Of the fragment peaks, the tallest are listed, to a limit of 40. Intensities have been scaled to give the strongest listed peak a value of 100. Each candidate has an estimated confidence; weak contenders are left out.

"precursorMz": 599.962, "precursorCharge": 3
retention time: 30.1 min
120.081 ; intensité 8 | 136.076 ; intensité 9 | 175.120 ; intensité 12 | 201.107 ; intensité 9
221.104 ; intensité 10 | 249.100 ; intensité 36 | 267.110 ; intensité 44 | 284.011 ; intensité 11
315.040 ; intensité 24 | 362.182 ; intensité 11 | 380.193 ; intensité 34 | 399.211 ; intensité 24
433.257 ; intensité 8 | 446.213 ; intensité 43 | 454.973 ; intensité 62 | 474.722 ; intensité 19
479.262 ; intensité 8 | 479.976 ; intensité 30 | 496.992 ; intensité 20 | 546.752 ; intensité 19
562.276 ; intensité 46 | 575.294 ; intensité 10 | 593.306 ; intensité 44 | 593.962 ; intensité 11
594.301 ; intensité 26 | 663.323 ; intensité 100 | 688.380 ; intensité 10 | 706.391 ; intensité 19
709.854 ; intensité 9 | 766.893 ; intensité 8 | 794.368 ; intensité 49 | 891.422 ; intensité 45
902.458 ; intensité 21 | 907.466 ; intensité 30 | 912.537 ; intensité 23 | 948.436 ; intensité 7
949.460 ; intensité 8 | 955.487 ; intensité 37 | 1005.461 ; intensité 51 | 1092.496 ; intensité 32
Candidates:
#1 EHLVNISGGPMTYSHR - 0.99
Modifications: none | Chemical formula: C77H120N24O24S | Backbone bonds with an ion: 13 of 15 | Protein's organism: Homo sapiens
Labelled peaks:
ion	m/z
immonium Y	136.076
y1	175.120
b2-H2O	249.100
b2	267.110
b3-H2O	362.182
b3	380.193
y3	399.211
y7^2	446.213
y8^2	474.722
b4	479.262
y10^2	546.752
y4	562.276
b5-H2O	575.294
b5	593.306
precursor-H2O^3	593.962
y5	663.323
b6-H2O	688.380
b6	706.391
y13^2	709.854
y6	794.368
y7	891.422
b9	907.466
y8	948.436
y9	1005.461
y10	1092.496

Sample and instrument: Organism of origin: Homo sapiens. Digest: trypsin. Fragmentation | HCD.